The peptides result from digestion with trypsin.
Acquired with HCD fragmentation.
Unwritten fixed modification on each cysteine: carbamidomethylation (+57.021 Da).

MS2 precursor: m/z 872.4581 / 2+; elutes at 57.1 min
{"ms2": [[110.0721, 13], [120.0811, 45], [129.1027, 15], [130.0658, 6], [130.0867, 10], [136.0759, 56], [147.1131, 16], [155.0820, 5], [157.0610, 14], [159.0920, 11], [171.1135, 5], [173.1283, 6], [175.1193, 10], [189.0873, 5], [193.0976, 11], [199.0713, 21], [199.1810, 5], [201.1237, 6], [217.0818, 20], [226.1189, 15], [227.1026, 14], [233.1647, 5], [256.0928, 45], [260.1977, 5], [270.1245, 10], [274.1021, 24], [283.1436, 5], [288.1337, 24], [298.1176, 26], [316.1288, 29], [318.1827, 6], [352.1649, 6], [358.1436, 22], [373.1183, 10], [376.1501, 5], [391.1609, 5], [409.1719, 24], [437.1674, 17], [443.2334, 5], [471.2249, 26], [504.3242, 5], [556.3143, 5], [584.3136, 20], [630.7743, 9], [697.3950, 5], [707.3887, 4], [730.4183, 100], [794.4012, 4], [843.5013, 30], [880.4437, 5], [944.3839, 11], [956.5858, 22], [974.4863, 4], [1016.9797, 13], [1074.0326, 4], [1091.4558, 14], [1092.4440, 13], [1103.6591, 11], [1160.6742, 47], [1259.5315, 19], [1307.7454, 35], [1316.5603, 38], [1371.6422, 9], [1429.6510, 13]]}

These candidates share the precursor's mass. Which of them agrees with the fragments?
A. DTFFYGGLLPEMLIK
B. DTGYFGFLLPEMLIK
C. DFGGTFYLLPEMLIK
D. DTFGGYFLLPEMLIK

The peptide is DTGYFGFLLPEMLIK (B). The matched b and y ions number 8 for A, 13 for B, 7 for C and 9 for D.

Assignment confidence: high
Peak labels:
- y1, 147.11
- y2, 260.20
- y4, 504.32
- y6, 730.42
- y7, 843.50
- y8, 956.59
- y9, 1103.66
- y10, 1160.67
- y11, 1307.75
- b2, 217.08
- b3, 274.10
- b4, 437.17
- b12, 1371.64
- y1-H2O, 129.10
- y1-NH3, 130.09
- b2-H2O, 199.07
- b3-H2O, 256.09
- a2, 189.09
- a4, 409.17
- int. PE, 227.10
- int. GFL, 318.18
- int. FGF, 352.16
- int. PEM, 358.14
- int. LPEM, 471.22
- int. PEMLI, 584.31
- immonium F, 120.08
- immonium Y, 136.08